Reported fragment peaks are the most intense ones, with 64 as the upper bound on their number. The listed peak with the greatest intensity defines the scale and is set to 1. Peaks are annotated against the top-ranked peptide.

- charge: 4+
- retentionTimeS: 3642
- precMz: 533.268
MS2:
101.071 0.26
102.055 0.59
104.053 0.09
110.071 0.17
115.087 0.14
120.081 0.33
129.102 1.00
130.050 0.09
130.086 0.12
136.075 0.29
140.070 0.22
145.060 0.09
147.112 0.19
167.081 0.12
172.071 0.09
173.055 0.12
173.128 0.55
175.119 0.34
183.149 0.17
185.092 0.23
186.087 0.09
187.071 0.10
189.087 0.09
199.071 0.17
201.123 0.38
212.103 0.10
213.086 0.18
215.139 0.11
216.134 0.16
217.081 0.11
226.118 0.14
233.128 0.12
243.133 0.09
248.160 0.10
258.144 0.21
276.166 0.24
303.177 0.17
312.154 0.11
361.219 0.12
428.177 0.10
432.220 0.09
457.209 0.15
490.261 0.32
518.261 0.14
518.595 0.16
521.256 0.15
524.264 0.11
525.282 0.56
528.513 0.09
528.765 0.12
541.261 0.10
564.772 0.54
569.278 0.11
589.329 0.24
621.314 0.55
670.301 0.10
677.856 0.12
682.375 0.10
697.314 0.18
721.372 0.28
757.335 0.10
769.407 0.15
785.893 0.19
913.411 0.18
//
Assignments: {"175.119": "y1 +R", "303.177": "y2 +Q", "432.220": "y3 +E", "569.278": "y4 +H", "913.411": "y7 +SQE", "457.209": "y7^2+", "521.256": "y8^2+ +K", "564.772": "y9^2+ +S", "621.314": "y10^2+ +L", "677.856": "y11^2+ +L", "721.372": "y12^2+ +S", "785.893": "y13^2+ +E", "524.264": "y13^3+", "212.103": "b2-H2O", "213.086": "b2-NH3", "428.177": "b4-H2O", "541.261": "b5-H2O", "670.301": "b6-H2O", "757.335": "b7-H2O", "101.071": "a1", "528.513": "prec-H2O^4+", "528.765": "prec-NH3^4+", "102.055": "imm(E)", "110.071": "imm(H)"}
Match: QTESLESLLSKSQEHEQR picked at isotope +1
Posterior probability: 90%
Modified residues: none
Calculated monoisotopic mass: 2128.0396 Da
Intensity explained: 38%
Cleavages seen: 11 of 17
From protein: Cytoskeleton-associated protein 4 (CKAP4, Q07065)
Location: 430-447
Protein's organism: Homo sapiens
Observed mass: 2129.043 Da (M+1 peak)
Residues the ladder does not order: Q1-L5, S12-E14

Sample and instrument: Sample origin: Homo sapiens. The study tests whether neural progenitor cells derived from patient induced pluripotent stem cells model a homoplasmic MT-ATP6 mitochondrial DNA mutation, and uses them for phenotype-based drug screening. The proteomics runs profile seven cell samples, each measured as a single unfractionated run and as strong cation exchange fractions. The protease here was trypsin. Acquired with HCD fragmentation.